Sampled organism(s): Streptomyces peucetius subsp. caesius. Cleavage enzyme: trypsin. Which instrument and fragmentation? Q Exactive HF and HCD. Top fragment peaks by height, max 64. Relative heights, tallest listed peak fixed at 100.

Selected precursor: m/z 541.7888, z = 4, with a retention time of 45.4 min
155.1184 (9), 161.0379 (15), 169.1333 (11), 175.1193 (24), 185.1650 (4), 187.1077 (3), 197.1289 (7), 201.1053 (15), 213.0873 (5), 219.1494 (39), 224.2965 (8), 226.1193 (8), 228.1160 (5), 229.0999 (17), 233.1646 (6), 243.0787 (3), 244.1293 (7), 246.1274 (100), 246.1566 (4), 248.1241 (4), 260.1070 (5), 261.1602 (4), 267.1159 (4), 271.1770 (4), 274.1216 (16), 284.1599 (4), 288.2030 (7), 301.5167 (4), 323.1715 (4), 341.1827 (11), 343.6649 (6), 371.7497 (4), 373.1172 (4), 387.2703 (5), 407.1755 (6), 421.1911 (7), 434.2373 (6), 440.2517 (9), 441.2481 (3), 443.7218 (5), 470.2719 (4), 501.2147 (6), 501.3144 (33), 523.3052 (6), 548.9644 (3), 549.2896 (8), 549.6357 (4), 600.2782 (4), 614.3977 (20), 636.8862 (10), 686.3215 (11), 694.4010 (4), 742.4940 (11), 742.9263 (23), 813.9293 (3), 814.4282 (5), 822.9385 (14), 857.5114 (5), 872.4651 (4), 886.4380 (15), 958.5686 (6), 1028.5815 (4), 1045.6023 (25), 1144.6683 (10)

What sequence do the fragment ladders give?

Given a precursor m/z of 541.7888 and a charge of 4+, the neutral mass equals 2163.126 Da.

y ladder from the C-terminus, baseline water + proton = 19.018:
y1 175.1193: +156.1015 = R
y2 288.2030: +113.0837 = L/I
y3 387.2703: +99.0673 = V
y4 501.3144: +114.0441 = N
y5 614.3977: +113.0833 = L/I
y6 742.4940: +128.0963 = K
y7 857.5114: +115.0174 = D
y8 958.5686: +101.0572 = T
y9 1045.6023: +87.0337 = S
y10 1144.6683: +99.0660 = V
Intact peptide (MH+) less the final y ion: 1019.47 = a gap, left open

Take a proton (1.007) as the start and read the b series from the N-terminus:
b2 274.1216: +273.1143 = a gap that may be C(+57.02) + L/I, or S + W (this step gives no order)
b3 421.1911: +147.0695 = F

Across the two ladders, b 421.1911 to the complement of y 1144.6683: 599.28 = a gap, left open

Putting the steps together: {273.1143}F{599.28}VSTDKLNVLR. This is not a full sequence. Mass does not tell L from I, so L stands for either.

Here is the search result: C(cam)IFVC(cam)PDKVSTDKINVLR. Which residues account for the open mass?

273.1143: C(cam)I, 273.115 by calculation
599.28: VC(cam)PDK, 599.274 by calculation
The whole peptide comes to 2163.118 Da, against 2163.126 measured.

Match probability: 99%
Peaks accounted for: 246.1274 a2 | 501.3144 y4 | 1045.6023 y9 | 175.1193 y1 | 742.9263 y13++ | 614.3977 y5 | 274.1216 b2 | 822.9385 y14++ | 742.4940 y6 | 341.1827 PDK internal | 1144.6683 y10 | 636.8862 y11++ | 440.2517 PDKV internal | 421.1911 b3 | 244.1293 DK internal | 288.2030 y2 | 501.2147 C(cam)PDK internal | 523.3052 y9++ | 407.1755 FVC(cam) internal | 958.5686 y8 | 233.1646 IF-CO internal | 857.5114 y7 | 814.4282 y14-NH3++ | 260.1070 VC(cam) internal | 213.0873 PD internal | 387.2703 y3 | 373.1172 C(cam)PD internal | 271.1770 y2-NH3 | 261.1602 IF internal | 694.4010 y12++ | 1028.5815 y9-NH3 | 371.7497 y6++ | 872.4651 y15++ | 548.9644 y14+++ | 813.9293 y14-H2O++ | 187.1077 VS internal